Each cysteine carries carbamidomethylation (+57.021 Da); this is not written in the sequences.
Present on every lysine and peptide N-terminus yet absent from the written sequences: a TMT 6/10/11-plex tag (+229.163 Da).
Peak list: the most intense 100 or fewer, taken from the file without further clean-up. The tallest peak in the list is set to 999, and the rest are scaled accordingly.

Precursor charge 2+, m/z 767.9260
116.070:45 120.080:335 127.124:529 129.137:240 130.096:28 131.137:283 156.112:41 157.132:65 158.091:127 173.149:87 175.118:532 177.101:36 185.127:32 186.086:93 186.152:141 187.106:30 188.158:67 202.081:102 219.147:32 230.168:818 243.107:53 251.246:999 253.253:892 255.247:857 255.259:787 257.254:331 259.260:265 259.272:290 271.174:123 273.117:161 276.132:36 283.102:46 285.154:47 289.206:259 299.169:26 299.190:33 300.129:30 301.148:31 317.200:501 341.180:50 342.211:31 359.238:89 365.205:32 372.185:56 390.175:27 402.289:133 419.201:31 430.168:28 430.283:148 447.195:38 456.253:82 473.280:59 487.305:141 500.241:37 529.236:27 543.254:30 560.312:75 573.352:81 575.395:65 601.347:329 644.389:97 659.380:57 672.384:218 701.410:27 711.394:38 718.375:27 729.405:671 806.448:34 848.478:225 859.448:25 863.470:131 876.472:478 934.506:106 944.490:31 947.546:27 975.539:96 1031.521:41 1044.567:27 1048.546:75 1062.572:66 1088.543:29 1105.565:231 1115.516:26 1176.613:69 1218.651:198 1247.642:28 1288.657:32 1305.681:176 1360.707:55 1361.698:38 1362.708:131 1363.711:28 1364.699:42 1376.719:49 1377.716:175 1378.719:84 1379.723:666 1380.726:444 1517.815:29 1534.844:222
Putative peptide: SLGNAGFVSNAIR (99%)
PTMs: only the fixed ones; Elemental formula: C64[13C]4H112N19[15N]O20; Share of listed intensity explained: 53%; Bond coverage: 12 of 12; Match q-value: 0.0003; Measured neutral mass: 1533.837 Da; Order not shown by the fragments: none
Matched peaks: {"120.080": "imm(F)", "127.124": "reporter", "129.137": "reporter", "131.137": "reporter", "158.091": "y1-NH3", "175.118": "y1", "230.168": "cleaved tag", "243.107": "int GNA", "271.174": "y2-NH3", "273.117": "int SNA", "276.132": "int AGF", "285.154": "int LGN", "289.206": "a1", "299.169": "int NAI", "300.129": "int GNAG", "301.148": "int VSN", "317.200": "b1", "342.211": "y3-NH3", "359.238": "y3", "372.185": "int VSNA", "390.175": "int NAGF", "402.289": "a2", "430.283": "b2", "456.253": "y4-NH3", "473.280": "y4", "487.305": "b3", "560.312": "y5", "573.352": "a4", "601.347": "b4", "644.389": "a5", "659.380": "y6", "672.384": "b5", "701.410": "a6", "711.394": "b6-H2O", "729.405": "b6", "806.448": "y7", "848.478": "a7", "859.448": "b7-NH3", "863.470": "y8", "876.472": "b7", "934.506": "y9", "947.546": "a8", "975.539": "b8", "1031.521": "y10-NH3", "1044.567": "b9-H2O", "1048.546": "y10", "1062.572": "b9", "1088.543": "y11-NH3", "1105.565": "y11", "1176.613": "b10", "1218.651": "y12", "1247.642": "b11", "1534.844": "precursor"}

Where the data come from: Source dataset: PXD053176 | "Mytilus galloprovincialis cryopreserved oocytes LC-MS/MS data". Sample: Mytilus galloprovincialis. Sample details: material: oocytes; multiplexed conditions: seawater control, DMSO 1.5 M, ethylene glycol 1.5 M, each cryoprotectant with flash freezing or monitored slow freezing; fraction: 7. Protease used: trypsin. Measured on LTQ Orbitrap Elite.